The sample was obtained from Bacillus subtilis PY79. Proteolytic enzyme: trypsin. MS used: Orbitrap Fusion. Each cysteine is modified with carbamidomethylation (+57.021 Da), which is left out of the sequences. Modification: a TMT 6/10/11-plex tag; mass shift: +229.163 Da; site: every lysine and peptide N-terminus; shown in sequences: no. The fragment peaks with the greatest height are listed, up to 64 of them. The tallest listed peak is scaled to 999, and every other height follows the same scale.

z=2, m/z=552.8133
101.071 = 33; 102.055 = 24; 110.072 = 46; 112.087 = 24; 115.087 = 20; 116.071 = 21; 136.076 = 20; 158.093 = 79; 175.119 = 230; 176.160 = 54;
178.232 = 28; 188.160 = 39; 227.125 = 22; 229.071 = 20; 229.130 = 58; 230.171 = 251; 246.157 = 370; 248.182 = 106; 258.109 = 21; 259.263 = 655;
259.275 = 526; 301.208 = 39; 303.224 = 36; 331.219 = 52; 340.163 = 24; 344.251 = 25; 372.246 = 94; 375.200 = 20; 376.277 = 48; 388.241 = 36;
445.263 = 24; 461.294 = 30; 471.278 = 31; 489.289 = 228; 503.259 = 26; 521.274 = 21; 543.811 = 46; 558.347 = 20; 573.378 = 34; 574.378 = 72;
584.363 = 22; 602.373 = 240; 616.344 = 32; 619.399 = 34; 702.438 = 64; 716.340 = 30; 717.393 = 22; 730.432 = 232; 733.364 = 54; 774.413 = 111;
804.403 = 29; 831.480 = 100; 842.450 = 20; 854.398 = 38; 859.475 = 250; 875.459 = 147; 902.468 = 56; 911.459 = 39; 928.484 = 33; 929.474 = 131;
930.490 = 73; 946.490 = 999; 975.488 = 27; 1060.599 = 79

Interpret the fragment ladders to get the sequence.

Precursor record: m/z 552.8133 | charge 2+ | neutral mass 1103.612 Da.

y ions, from the C-terminus, starting at water plus a proton (19.018):
y1 175.119: +156.101 = R
y2 246.157: +71.038 = A
y3 375.200: +129.043 = E
y4 503.259: +128.059 = Q
y5 616.344: +113.085 = L/I
y6 717.393: +101.049 = T
y7 774.413: +57.020 = G
Remainder from the last y ion to MH+: 330.21 = T with the terminal +229.16

b-ion series, N-terminus onward, starting at 1.007 (a proton):
b1 331.219: +330.212 = T with the terminal +229.16
b2 388.241: +57.022 = G
b3 489.289: +101.048 = T
b4 602.373: +113.084 = L/I
b5 730.432: +128.059 = Q
b6 859.475: +129.043 = E
Gap from the last b ion to MH+ - H2O: 227.13 = perhaps A + R, or L/I + N, or Q + V (order unknown)

TGTLQEAR, calculated mass 1103.614 Da, is the peptide that was matched. Caveat: nothing in these steps tells L from I.

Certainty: very high
Interpreted peaks: y1 +R 175.119 | y2 +A 246.157 | y3 +E 375.200 | y4 +Q 503.259 | y5 +L 616.344 | y6 +T 717.393 | y7 +G 774.413 | b1 +T 331.219 | b2 +G 388.241 | b3 +T 489.289 | b4 +L 602.373 | b5 +Q 730.432 | b6 +E 859.475 | y1-NH3 158.093 | y2-NH3 229.130 | b3-H2O 471.278 | b4-H2O 584.363 | b6-NH3 842.450 | a1 303.224 | a3 461.294 | a4 574.378 | a5 702.438 | a6 831.480 | p-H2O++ 543.811 | imm. Q 101.071 | imm. E 102.055 | imm. R-NH3 112.087 | intact tag 230.171